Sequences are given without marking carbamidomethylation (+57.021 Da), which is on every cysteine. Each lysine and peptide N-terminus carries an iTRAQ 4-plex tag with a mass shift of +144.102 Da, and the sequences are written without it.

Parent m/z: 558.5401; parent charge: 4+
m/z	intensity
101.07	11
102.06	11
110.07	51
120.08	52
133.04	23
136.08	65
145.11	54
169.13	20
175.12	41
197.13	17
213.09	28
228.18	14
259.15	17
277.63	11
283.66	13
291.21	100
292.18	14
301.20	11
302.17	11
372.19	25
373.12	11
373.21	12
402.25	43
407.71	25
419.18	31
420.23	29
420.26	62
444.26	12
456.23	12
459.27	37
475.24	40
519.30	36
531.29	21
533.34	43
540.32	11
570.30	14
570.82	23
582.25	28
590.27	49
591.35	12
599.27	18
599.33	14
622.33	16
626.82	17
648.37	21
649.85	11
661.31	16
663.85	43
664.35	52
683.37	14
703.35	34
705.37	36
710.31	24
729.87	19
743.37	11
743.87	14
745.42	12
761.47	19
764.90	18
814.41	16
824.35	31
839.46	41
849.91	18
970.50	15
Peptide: FQVADYKGECPDIEK [99%]
Elemental formula: C91[13C]9H155N22[15N]3O30S | Theoretical neutral mass: 2230.1305 Da | Precursor error: +0.3 ppm | Explained intensity: 48% | Cleavages seen: 12 of 14 | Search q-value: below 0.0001 | Protein match: Hyaluronidase-5 (Hyal5, Q812F3) | Residues: 228-242 | Taxon: Mus musculus | Neutral mass: 2230.131 Da
Fragment annotation: y1 = 291.21, y2 = 420.26, y3 = 533.34, y4 = 648.37, y5 = 745.42, y5^2 = 373.21, b1 = 292.18, b2 = 420.23, b3 = 519.30, b5 = 705.37, b7^2 = 570.82, b8^2 = 599.33, b9^2 = 663.85, b10^2 = 743.87, b12^2 = 849.91, y2-H2O = 402.25, int(CPD) = 373.12, int(KGE) = 459.27, int(ADYK) = 622.33, immonium Q = 101.07, immonium E = 102.06, immonium F = 120.08, immonium C(cam) = 133.04, immonium Y = 136.08, intact tag = 145.11

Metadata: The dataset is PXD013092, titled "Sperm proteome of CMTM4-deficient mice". Sample origin: Mus musculus. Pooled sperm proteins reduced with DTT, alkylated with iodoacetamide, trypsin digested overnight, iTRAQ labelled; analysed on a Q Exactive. Recorded for this sample: material: sperm; itraq mix: Cmtm4 knockout and wild type. The peptides result from digestion with trypsin. The instrument in this experiment was Q Exactive.